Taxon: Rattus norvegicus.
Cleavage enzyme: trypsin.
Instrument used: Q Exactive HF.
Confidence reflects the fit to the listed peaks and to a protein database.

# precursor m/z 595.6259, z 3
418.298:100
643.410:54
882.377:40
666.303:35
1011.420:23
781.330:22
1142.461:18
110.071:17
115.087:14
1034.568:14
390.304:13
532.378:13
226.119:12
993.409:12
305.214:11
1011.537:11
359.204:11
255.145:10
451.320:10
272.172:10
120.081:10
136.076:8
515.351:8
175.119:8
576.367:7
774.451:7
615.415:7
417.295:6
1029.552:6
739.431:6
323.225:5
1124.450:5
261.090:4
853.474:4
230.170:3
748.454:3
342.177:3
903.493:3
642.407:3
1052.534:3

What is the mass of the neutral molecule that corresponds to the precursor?
Neutral mass = 3 × (m/z − 1.00728) = 1783.856 Da.

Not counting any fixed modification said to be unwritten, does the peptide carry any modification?
Yes; a TMTpro tag on the N-terminus and carbamidomethylation on C8.

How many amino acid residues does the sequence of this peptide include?
It has 12 residues.

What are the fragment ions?
- y1+ +R, 175.12
- y2+ +P, 272.17
- y3+ +S, 359.20
- y5+ +C[+57.0215]F, 666.30
- y6+ +D, 781.33
- y7+ +T, 882.38
- y8+ +E, 1011.42
- y9+ +M, 1142.46
- b1+ +[+304.2071]-L, 418.30
- b2+ +P, 515.35
- b3+ +Q, 643.41
- b4+ +M, 774.45
- b5+ +E, 903.49
- y2-NH3+, 255.15
- y3-NH3+, 342.18
- y8-H2O+, 993.41
- y9-H2O+, 1124.45
- a1+, 390.30
- a3+, 615.42
- int(PQ), 226.12
- int(ME), 261.09
- immonium F, 120.08
- cleaved tag, 305.21

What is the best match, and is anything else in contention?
{"[+304.2071]-LPQMETDC[+57.0215]FSPR": "almost certain"}

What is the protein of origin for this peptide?
Ubiquitin protein ligase E3 component n-recognin 4 (Ubr4, F1LQI5), residues 2596 to 2607.

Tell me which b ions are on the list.
b1, b2, b3, b4 and b5.

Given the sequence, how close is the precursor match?
The mass error is 0.0 ppm, as the calculated m/z is 595.6259.